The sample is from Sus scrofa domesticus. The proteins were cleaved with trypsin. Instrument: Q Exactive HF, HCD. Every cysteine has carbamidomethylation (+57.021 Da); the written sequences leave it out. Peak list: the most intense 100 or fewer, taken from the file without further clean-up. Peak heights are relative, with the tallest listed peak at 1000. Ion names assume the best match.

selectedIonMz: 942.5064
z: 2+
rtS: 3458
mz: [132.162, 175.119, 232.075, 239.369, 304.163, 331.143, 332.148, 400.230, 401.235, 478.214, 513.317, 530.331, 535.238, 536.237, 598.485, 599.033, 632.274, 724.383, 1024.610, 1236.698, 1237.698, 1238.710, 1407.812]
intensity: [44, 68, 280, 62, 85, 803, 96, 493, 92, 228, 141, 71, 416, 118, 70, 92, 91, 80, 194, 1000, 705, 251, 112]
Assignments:
y1 +R: 175.12
y3 +PQ: 400.23
y4 +I: 513.32
y9: 1024.61
y11 +PD: 1236.70
b2 +(carb)-GM: 232.08
b3 +V: 331.14
b4 +F: 478.21
b5 +G: 535.24
b3 isotope: 332.15
y3 isotope: 401.24
b5 isotope: 536.24
y11 isotope: 1237.70
y11 2nd isotope: 1238.71
Candidates:
1. (carb)-GMVFGIPDGVLELIPQR, good
Modifications: carbamylation on the N-terminus | Formula: C85H138N22O24S | Calculated monoisotopic mass: 1882.9975 Da | Mass error: +0.4 ppm | Intensity explained: 87% | Bond coverage: 9 of 16 | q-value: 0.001